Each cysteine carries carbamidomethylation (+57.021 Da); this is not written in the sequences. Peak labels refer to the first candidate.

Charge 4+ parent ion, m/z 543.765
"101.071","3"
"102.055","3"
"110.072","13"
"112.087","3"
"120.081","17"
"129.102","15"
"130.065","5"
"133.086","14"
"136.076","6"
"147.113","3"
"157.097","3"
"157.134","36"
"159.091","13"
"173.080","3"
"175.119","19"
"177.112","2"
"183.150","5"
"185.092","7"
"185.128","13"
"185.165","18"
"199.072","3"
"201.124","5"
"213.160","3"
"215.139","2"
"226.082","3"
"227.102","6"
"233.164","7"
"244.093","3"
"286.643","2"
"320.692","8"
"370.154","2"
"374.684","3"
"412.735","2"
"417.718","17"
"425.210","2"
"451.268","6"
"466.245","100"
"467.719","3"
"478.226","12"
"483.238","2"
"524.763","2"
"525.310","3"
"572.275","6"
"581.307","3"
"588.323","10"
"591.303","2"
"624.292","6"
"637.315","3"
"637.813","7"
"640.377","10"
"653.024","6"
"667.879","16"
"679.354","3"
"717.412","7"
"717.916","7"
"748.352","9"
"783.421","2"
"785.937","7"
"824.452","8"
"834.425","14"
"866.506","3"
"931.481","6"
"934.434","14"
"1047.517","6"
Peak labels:
102.055 imm E
110.072 imm H
112.087 imm R-17
136.076 imm Y
157.134 a(2)
159.091 imm W
175.119 y(1)
185.128 b(2)
374.684 y(5)^2+
425.210 y(9)^3+
451.268 y(3)
467.719 y(6)^2+
588.323 y(4)
637.315 y(9)^2+
748.352 y(5)
934.434 y(6)
1047.517 y(7)
Proposed peptide: ALENNKDNPEIWCHYLR
Certainty: confident, 99%
Modified residues: only the fixed ones | Molecular formula: C95H142N28O29S | Explained intensity: 29% | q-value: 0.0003 | Source protein: Zinc finger C3H1 domain-containing protein (ZFC3H1, O60293) | Location: 1393-1409 | Protein's organism: Homo sapiens | Precursor neutral mass: 2171.031 Da | Order not shown by the fragments: A1-L2, E3-N8, P9-E10, Y15-L16

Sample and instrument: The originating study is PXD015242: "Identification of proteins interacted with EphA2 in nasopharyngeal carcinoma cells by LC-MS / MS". Origin (species): Homo sapiens. Sample details: strain: 5-8F nasopharyngeal carcinoma cell line; material: cell lysate; health: nasopharyngeal carcinoma; extract: anti-EphA2 co-immunoprecipitate, SDS-PAGE in-gel tryptic digest. Digestion protease: trypsin. These are HCD spectra acquired on Q Exactive.